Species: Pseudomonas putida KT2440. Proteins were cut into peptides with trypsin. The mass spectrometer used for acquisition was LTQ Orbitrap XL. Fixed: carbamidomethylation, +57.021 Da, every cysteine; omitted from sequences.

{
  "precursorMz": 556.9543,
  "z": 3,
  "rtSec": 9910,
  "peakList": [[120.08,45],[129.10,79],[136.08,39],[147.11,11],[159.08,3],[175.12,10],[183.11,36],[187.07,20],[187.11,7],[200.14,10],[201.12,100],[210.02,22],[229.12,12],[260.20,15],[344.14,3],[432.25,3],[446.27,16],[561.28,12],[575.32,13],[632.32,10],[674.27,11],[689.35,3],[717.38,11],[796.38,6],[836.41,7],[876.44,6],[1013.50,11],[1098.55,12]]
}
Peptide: DLDVKYVFQEGDLK
Confidence in the match: 99%
Alternatives: none found
Mass error: +0.3 ppm; Share of listed intensity explained: 68%; Source protein: Histidine-specific outer membrane porin D (opdC, Q88PP9); Location: 391-404; Taxon: Pseudomonas putida; Neutral mass: 1667.841 Da; Order not fixed by the main ion series: D1-L2, V4-K5, Y6-V7, G11-D12
Peaks accounted for: 120.08 -> immonium F, 129.10 -> y_1-H2O, 136.08 -> immonium Y, 147.11 -> y_1, 159.08 -> int. EG-CO, 187.07 -> int. EG, 201.12 -> a_2, 229.12 -> b_2, 260.20 -> y_2, 344.14 -> b_3, 432.25 -> y_4, 561.28 -> y_5, 689.35 -> y_6, 836.41 -> y_7, 1098.55 -> y_9